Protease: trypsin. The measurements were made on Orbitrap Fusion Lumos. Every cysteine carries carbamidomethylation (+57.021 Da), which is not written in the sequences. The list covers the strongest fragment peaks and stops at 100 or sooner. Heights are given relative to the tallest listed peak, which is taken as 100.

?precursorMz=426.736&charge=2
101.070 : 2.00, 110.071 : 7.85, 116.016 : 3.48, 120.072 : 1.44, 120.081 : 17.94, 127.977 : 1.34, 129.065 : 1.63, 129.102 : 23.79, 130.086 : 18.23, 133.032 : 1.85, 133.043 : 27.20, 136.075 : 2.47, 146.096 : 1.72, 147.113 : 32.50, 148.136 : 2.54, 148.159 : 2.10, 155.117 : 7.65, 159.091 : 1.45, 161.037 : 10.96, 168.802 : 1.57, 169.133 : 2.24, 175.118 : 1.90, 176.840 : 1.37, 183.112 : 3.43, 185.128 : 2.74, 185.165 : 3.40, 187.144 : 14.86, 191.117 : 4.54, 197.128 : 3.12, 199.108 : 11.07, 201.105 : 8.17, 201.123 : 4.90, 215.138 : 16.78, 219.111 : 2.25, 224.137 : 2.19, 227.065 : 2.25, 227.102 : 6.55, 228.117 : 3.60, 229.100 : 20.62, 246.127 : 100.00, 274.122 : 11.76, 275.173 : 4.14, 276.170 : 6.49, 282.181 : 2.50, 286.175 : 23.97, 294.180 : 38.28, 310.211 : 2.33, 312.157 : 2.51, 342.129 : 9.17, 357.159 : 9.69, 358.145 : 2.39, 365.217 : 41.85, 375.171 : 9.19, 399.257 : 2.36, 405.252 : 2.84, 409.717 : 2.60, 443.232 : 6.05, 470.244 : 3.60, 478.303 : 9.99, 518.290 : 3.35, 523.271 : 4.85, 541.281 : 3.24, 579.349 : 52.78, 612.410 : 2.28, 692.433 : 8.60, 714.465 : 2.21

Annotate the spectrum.
120.081,imm F
129.102,y1-H2O
130.086,y1-NH3
133.043,a1
147.113,y1
185.128,int IA
187.144,int LT-CO
191.117,int AF-CO
197.128,int LT-H2O
215.138,int LT
219.111,int AF
246.127,a2
274.122,b2
276.170,y2-H2O
286.175,int TIA
294.180,y2
357.159,b3-H2O
365.217,y3
375.171,b3
399.257,int LTIA
470.244,b4-H2O
478.303,y4
541.281,b5-H2O
579.349,y5
692.433,y6

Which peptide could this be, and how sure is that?
1. CLTIAFK (prob. 99%)

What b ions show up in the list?
b2 and b3.